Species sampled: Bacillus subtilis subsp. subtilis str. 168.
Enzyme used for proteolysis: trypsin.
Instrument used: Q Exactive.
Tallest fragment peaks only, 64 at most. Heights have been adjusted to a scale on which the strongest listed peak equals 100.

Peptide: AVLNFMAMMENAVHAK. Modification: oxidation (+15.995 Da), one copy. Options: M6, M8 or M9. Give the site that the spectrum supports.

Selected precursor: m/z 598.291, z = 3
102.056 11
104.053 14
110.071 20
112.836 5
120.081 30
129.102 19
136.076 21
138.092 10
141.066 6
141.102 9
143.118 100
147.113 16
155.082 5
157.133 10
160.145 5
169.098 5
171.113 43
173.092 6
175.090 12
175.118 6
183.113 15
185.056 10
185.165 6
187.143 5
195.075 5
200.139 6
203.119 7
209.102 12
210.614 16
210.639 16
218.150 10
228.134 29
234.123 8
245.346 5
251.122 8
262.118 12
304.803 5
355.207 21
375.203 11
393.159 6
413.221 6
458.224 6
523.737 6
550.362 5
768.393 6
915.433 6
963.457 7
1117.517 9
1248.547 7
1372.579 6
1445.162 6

With the modification at M9, the peptide reads AVLNFMAMM[+15.9949]ENAVHAK. Take y8++ at 458.224 and y8+ at 915.433: this evidence fits M9 and not M8. The fragment evidence, y8++ at 458.224, y9++ at 523.737 and y10+ at 1117.517, agrees with M9 but not with M6.

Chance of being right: 98%
Fragment matches: 102.056 imm(E); 104.053 imm(M); 110.071 imm(H); 120.081 imm(F); 129.102 y1-H2O+; 143.118 a2+; 147.113 y1+; 171.113 b2+; 200.139 y2-H2O+; 209.102 HA internal; 218.150 y2+; 228.134 LN internal; 234.123 NF-CO internal; 262.118 NF internal; 355.207 y3+; 375.203 LNF internal; 393.159 NFM internal; 458.224 y8++; 523.737 y9++; 768.393 y7+; 915.433 y8+; 1117.517 y10+; 1248.547 y11+